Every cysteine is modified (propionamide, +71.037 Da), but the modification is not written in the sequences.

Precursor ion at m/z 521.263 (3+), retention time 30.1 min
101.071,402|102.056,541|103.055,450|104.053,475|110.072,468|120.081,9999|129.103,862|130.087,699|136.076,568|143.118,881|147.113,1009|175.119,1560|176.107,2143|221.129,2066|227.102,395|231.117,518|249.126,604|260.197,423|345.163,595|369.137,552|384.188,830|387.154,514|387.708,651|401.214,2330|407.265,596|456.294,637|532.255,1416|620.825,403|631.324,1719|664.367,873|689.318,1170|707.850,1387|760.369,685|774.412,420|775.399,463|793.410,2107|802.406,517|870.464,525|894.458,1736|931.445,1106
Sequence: FCRPNLEVMPER 90%
PTMs: only the fixed ones
Formula: C67H108N20O19S2
Calculated monoisotopic mass: 1560.7541 Da
Explained intensity: 58%
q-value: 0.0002
Order not shown by the fragments: R3-N5, P10-E11
Marked peaks: 102.056 -> immonium E, 104.053 -> immonium M, 120.081 -> immonium F, 175.119 -> y1, 227.102 -> internal PE, 231.117 -> internal VM, 345.163 -> b5^2, 384.188 -> y3-NH3, 401.214 -> y3, 532.255 -> y4, 620.825 -> y10^2, 631.324 -> y5, 689.318 -> b5, 707.850 -> y11^2, 760.369 -> y6, 774.412 -> a6, 802.406 -> b6, 931.445 -> b7

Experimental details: The digestion used trypsin. For these measurements the instrument was Q Exactive.